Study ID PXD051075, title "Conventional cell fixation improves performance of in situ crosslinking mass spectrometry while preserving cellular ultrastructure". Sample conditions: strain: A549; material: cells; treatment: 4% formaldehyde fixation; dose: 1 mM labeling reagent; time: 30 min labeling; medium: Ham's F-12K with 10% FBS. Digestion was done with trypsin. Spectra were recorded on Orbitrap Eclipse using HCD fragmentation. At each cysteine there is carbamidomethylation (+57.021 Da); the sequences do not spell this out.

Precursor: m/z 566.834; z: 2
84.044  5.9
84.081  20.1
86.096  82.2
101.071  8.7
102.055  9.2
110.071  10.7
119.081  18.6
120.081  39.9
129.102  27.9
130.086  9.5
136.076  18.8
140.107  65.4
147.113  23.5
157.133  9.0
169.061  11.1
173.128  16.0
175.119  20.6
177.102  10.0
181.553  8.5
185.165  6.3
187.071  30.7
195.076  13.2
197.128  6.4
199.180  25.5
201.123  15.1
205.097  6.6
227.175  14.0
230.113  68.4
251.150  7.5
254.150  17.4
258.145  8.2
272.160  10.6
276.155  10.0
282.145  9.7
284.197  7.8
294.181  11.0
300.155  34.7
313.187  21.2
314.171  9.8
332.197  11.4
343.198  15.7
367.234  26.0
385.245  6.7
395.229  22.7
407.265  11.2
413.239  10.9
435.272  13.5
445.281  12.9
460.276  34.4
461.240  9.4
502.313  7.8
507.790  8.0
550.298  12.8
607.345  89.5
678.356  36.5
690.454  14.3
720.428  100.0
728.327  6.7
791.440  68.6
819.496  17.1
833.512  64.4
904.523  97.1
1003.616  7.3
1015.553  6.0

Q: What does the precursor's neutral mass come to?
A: A neutral mass of 1131.653 Da follows from (m/z − 1.00728) × 2.

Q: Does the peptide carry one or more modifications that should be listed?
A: Yes: propionylation on K7.

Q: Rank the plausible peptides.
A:
1. EGIILFK(+56.03)EK 90%

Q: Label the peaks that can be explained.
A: 147.113 [y1 +K], 276.155 [y2 +E], 460.276 [y3 +K(+56.03)], 607.345 [y4 +F], 720.428 [y5 +L], 833.512 [y6 +I], 1003.616 [y8 +GI], 502.313 [y8(2+)], 187.071 [b2 +EG], 300.155 [b3 +I], 413.239 [b4 +I], 129.102 [y1-H2O], 130.086 [y1-NH3], 258.145 [y2-H2O], 169.061 [b2-H2O], 282.145 [b3-H2O], 395.229 [b4-H2O], 102.055 [a1], 272.160 [a3], 385.245 [a4], 199.180 [internal-II-CO], 227.175 [internal-II], 284.197 [internal-GII], 314.171 [internal-K(+56.03)E], 332.197 [internal-FK(+56.03)], 445.281 [internal-LFK(+56.03)], 461.240 [internal-FK(+56.03)E], 84.044 [Imm-E-H2O], 84.081 [Imm-K-NH3], 86.096 [Imm-L/I], 120.081 [Imm-F]